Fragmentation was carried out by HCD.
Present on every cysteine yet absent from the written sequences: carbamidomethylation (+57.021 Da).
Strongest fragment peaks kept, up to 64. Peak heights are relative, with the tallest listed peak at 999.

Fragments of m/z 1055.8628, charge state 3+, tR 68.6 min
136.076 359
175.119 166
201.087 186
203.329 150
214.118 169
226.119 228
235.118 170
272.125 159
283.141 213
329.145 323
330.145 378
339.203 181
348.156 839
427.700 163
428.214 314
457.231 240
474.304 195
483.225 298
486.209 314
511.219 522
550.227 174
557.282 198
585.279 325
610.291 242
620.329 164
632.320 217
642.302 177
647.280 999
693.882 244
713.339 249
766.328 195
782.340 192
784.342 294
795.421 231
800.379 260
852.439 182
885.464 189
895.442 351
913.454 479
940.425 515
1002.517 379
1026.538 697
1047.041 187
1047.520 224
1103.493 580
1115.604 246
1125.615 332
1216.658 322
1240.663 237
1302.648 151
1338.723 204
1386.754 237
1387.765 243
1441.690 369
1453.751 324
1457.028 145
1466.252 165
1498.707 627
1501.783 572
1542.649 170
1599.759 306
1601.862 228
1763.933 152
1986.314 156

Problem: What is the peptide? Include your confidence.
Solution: YQGHVGASLIVGGVDLTGPQLYGVHPHGSYS (confident)

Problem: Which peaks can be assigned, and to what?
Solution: 550.227 is y5, 647.280 is y6, 784.342 is y7, 940.425 is y9, 1103.493 is y10, 1441.690 is y13, 1498.707 is y14, 1599.759 is y15, 486.209 is b4, 585.279 is b5, 642.302 is b6, 713.339 is b7, 913.454 is b9, 457.231 is b9^2, 1026.538 is b10, 1125.615 is b11, 620.329 is b13^2, 1338.723 is b14, 1453.751 is b15, 766.328 is y7-H2O, 895.442 is b9-H2O, 557.282 is a5, 885.464 is a9, 214.118 is int. VGG, 226.119 is int. PQ, 235.118 is int. HP, 272.125 is int. GVD, 283.141 is int. GPQ, 329.145 is int. GGVD, 339.203 is int. PQL, 136.076 is imm. Y

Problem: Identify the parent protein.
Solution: Proteasome subunit beta type-10 (PSMB10, P40306), residues 129 to 159.

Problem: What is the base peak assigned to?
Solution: m/z 647.280 is labelled y6, which refers to the last 6 residues (PHGSYS), charge 1+.

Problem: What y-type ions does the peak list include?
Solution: y5, y6, y7, y9, y10, y13, y14 and y15.